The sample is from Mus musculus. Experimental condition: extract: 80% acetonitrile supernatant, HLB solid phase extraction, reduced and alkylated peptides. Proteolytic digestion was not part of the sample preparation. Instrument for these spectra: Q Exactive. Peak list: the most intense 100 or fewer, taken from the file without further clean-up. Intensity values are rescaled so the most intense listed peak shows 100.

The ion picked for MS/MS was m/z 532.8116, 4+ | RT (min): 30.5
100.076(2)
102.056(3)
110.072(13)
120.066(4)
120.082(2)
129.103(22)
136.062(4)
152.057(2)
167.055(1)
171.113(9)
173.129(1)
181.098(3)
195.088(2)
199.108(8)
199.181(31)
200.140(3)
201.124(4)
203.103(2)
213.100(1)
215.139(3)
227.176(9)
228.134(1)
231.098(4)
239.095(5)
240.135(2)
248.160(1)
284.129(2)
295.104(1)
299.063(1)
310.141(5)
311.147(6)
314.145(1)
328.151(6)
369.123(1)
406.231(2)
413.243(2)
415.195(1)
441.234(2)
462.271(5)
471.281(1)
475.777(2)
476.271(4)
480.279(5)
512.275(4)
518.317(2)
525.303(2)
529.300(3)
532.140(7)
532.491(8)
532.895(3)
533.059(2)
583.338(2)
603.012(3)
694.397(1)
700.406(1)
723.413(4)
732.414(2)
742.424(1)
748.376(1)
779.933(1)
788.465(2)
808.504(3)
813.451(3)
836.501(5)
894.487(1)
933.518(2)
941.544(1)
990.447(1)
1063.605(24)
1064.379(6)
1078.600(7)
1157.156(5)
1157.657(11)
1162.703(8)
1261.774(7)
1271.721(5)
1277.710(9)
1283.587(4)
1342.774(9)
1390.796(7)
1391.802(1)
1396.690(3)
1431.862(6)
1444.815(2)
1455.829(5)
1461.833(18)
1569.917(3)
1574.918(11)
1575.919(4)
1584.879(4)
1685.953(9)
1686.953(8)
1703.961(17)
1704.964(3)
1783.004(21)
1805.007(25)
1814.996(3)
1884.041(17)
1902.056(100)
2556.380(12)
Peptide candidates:
  LIPTEIALAQHKAHAKSAKT (0.99)
Modifications: none
Chemical formula: C95H162N28O27
Calculated mass: 2127.2164 Da
Bonds covered: 12 of 19
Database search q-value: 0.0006
Protein match: Bile salt-activated lipase (Cel, Q64285)
Species: Mus musculus
Neutral mass: 2127.217 Da
Ion assignments: 1902.056 [y18], 199.181 [a2], 1805.007 [y17], 1461.833 [y14], 1884.041 [y18-H2O], 1703.961 [y16], 110.072 [immonium H], 1574.918 [y15], 171.113 [internal-PT-CO], 1277.710 [y12], 1685.953 [y16-H2O], 227.176 [b2], 1686.953 [y16-H2O isotope], 199.108 [internal-PT], 1390.796 [y13], 328.151 [internal-PTE], 462.271 [y9-H2O^2], 310.141 [internal-PTE-H2O], 512.275 [internal-PTEIA], 1575.919 [y15 isotope], 476.271 [y18^4], 231.098 [internal-TE], 120.066 [y1], 102.056 [y1-H2O], 1704.964 [y16 isotope], 181.098 [internal-PT-H2O], 200.140 [internal-KA], 1444.815 [y14-NH3], 203.103 [internal-TE-CO], 441.234 [internal-IPTE], 406.231 [y4], 248.160 [y2], 471.281 [y9^2], 1391.802 [y13 isotope], 742.424 [y7], 894.487 [y17-NH3^2]